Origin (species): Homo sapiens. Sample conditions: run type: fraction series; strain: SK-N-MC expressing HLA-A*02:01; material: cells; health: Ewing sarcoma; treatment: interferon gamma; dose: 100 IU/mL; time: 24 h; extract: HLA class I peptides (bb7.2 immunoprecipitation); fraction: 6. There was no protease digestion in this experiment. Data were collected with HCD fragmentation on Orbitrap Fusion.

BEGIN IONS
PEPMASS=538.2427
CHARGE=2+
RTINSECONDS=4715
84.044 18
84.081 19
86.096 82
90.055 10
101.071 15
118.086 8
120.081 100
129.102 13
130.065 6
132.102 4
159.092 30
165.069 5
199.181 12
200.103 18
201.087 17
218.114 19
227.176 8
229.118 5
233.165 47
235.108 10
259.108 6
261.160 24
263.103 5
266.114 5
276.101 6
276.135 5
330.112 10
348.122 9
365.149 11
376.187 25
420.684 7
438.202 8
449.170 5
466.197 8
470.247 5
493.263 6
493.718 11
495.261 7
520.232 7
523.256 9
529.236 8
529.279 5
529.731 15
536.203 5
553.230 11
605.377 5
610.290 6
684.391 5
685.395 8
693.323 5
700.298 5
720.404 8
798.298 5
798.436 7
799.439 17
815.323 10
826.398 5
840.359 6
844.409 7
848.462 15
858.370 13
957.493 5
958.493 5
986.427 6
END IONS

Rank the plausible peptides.
FLDFSTM[Oxidation]QA
ID confidence: secure, 99%

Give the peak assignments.
- y1, 90.06
- y2, 218.11
- y3, 365.15
- y4, 466.20
- y5, 553.23
- y6, 700.30
- y7, 815.32
- b2, 261.16
- b3, 376.19
- b4, 523.26
- b5, 610.29
- b7, 858.37
- b8, 986.43
- y2-H2O, 200.10
- y2-NH3, 201.09
- y3-NH3, 348.12
- y4-NH3, 449.17
- y5-NH3, 536.20
- y7-NH3, 798.30
- b6-H2O, 693.32
- b7-H2O, 840.36
- a2, 233.17
- a4, 495.26
- precursor-H2O++, 529.24
- precursor-NH3++, 529.73
- internal-LD, 229.12
- internal-FS, 235.11
- internal-DF, 263.10
- internal-M[Oxidation]Q, 276.10
- imm. Q-NH3, 84.04
- imm. L/I, 86.10
- imm. Q, 101.07
- imm. F, 120.08